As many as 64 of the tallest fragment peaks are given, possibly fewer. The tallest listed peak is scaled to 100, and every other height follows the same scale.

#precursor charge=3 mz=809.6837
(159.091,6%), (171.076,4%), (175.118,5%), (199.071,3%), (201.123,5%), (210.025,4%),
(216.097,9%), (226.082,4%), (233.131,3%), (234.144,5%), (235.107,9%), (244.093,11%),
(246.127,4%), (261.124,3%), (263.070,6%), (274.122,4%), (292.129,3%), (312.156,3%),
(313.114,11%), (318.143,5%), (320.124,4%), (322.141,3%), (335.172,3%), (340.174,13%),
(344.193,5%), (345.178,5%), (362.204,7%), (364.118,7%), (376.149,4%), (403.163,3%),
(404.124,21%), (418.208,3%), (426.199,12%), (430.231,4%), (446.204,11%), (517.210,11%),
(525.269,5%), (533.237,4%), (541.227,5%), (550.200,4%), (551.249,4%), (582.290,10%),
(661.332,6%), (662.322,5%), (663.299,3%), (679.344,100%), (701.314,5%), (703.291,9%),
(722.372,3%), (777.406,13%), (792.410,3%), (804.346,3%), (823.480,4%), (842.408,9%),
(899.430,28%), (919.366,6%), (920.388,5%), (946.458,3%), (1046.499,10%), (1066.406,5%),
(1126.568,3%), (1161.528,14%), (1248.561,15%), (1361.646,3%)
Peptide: NEC[Carbamidomethyl]LWTDM[Oxidation]LSN[Deamidated]FGYPGYQSK (99%)
PTMs: carbamidomethylation on C3, oxidation on M8 and deamidation on N11; Formula: C107H151N25O36S2; Error: +4.0 ppm; Bond coverage: 17 of 19; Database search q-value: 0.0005; Order taken from the database: N1-E2, S19-K20
Assignments:
(159.091,6%) W immonium, (171.076,4%) n/a, (175.118,5%) n/a, (199.071,3%) n/a, (201.123,5%) int LS, (210.025,4%) n/a,
(216.097,9%) a2, (226.082,4%) b2-18, (233.131,3%) int YP-28, (234.144,5%) y2, (235.107,9%) n/a, (244.093,11%) b2,
(246.127,4%) int C[Carbamidomethyl]L-28, (261.124,3%) int YP, (263.070,6%) int DM[Oxidation], (274.122,4%) int C[Carbamidomethyl]L, (292.129,3%) int YQ, (312.156,3%) n/a,
(313.114,11%) n/a, (318.143,5%) n/a, (320.124,4%) int N[Deamidated]FG, (322.141,3%) n/a, (335.172,3%) n/a, (340.174,13%) y6^2,
(344.193,5%) y3-18, (345.178,5%) y3-17, (362.204,7%) y3, (364.118,7%) int TDM[Oxidation], (376.149,4%) n/a, (403.163,3%) int EC[Carbamidomethyl]L,
(404.124,21%) b3, (418.208,3%) n/a, (426.199,12%) n/a, (430.231,4%) n/a, (446.204,11%) int PGYQ, (517.210,11%) b4,
(525.269,5%) y4, (533.237,4%) int PGYQS, (541.227,5%) n/a, (550.200,4%) int WTDM[Oxidation], (551.249,4%) n/a, (582.290,10%) y5,
(661.332,6%) y6-18, (662.322,5%) y6-17, (663.299,3%) n/a, (679.344,100%) y6, (701.314,5%) n/a, (703.291,9%) b5,
(722.372,3%) n/a, (777.406,13%) n/a, (792.410,3%) n/a, (804.346,3%) b6, (823.480,4%) n/a, (842.408,9%) y7,
(899.430,28%) y8, (919.366,6%) b7, (920.388,5%) n/a, (946.458,3%) n/a, (1046.499,10%) y9, (1066.406,5%) b8,
(1126.568,3%) n/a, (1161.528,14%) y10, (1248.561,15%) y11, (1361.646,3%) y12

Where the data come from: Sample from Homo sapiens. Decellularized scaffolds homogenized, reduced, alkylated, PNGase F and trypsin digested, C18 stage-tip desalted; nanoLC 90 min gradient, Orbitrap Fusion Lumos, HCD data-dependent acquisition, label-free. Sample conditions: material: decellularized lung tissue. The enzyme used for digestion was trypsin. Peptides were fragmented with HCD and the spectra were recorded on Orbitrap Fusion Lumos.